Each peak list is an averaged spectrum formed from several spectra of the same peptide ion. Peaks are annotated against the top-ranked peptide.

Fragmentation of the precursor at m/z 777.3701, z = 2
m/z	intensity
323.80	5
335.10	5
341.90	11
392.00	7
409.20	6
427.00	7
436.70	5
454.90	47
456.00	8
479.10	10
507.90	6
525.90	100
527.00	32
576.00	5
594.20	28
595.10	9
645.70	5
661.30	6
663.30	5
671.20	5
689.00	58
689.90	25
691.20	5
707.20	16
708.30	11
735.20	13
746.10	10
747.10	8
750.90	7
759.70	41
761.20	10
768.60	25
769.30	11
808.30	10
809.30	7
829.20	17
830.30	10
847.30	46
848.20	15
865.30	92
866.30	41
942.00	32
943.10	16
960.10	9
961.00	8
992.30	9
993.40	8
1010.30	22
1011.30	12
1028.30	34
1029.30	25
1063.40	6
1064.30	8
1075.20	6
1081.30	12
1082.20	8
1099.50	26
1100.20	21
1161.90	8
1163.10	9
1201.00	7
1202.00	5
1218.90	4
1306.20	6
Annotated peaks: y3 +STK = 335.10 | y4 +G = 392.00 | y5 +S = 479.10 | y6 +D = 594.20 | y7 +L = 707.20 | y8 +T = 808.30 | y9 +G = 865.30 | y10 +Y = 1028.30 | y11 +A = 1099.50 | b3 +Q[Gln->pyro-Glu]TE = 341.90 | b4 +I = 454.90 | b5 +A = 525.90 | b6 +Y = 689.00 | b7 +G = 746.10 | b8 +T = 847.30 | b9 +L = 960.10 | b10 +D = 1075.20 | y6-H2O = 576.00 | y10-H2O = 1010.30 | y11-H2O = 1081.30 | b3-H2O = 323.80 | b5-H2O = 507.90 | b8-H2O = 829.20 | a4 = 427.00 | a6 = 661.30 | b4 iso1 = 456.00 | b5 iso1 = 527.00 | y6 iso1 = 595.10 | b6 iso1 = 689.90 | b8 iso1 = 848.20 | y9 iso1 = 866.30 | y10-H2O iso1 = 1011.30 | y10 iso1 = 1029.30 | y11-H2O iso1 = 1082.20
Best candidate: Q[Gln->pyro-Glu]TEIAYGTLDSGSTK
Assignment confidence: 0.99
PTMs: cyclisation to pyroglutamate on Q1
Elemental formula: C66H104N16O27
Monoisotopic mass: 1552.7257 Da
Explained intensity: 71%
Bond coverage: 10 of 14

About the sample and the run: Derived from Rattus norvegicus. The experiment used CID for fragmentation. The fragment scans are low resolution (about ±0.5 m/z).